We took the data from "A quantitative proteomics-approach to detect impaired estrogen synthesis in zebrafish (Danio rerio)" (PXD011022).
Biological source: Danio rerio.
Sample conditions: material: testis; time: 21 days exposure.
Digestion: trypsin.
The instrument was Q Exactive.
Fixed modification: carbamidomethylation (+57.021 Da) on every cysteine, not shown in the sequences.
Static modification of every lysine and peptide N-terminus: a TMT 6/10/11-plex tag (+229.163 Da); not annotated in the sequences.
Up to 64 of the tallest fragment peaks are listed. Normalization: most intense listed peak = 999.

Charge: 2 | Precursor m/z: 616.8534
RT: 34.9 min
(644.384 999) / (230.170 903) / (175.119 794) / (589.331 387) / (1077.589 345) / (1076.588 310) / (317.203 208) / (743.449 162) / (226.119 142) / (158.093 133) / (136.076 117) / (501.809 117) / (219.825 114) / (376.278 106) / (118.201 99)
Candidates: {"SVLDVVSER": "98%"}
Modifications: only the fixed ones
Molecular formula: C50[13C]4H94N13[15N]O18
Mass error: -4.3 ppm
Explained intensity: 73%
Bond coverage: 4 of 8
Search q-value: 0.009
Protein match: Potassium/sodium hyperpolarization-activated cyclic nucleotide-gated channel 2 isoform X1 (hcnl1, A0AB32TVE4)
Location: 349-357
Species: Danio rerio
Peak identities:
175.119 y1
589.331 y5
317.203 b1
644.384 b4
743.449 b5
158.093 y1-NH3
230.170 intact tag